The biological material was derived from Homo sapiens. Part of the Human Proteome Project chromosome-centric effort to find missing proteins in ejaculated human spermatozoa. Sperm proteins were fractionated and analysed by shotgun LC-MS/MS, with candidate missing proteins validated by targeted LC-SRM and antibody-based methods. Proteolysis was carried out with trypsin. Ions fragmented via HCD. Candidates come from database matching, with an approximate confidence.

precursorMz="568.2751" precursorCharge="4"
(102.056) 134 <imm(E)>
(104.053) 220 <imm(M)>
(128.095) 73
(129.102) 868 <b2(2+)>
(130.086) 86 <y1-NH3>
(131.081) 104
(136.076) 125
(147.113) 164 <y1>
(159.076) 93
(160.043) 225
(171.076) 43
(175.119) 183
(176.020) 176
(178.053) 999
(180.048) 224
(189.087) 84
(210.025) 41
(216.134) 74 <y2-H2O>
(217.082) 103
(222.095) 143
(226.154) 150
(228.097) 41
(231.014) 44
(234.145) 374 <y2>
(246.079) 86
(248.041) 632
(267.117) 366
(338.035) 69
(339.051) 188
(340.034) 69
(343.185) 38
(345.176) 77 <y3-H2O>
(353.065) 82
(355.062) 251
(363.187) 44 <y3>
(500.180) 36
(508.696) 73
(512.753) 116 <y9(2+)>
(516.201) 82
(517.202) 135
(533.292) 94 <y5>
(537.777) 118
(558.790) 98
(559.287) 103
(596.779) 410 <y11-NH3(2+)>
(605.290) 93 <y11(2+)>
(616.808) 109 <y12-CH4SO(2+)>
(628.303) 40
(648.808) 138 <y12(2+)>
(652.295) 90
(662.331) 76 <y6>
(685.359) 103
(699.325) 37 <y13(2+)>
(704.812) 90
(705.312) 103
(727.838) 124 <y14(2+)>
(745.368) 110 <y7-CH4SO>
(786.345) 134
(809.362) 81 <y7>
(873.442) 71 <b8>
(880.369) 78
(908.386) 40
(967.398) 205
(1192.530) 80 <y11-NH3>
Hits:
1. KKIDESDGTSANSKM[+15.9949]EGLESK, firm, 99%
Mass error: -1.4 ppm; Matched intensity: 37%; Protein match: Cylicin-1 (CYLC1, P35663); Residues: 556-576; Organism: Homo sapiens; Precursor neutral mass: 2269.071 Da; Order taken from the database: I3-D7, A11-N12, S13-K14, G17-L18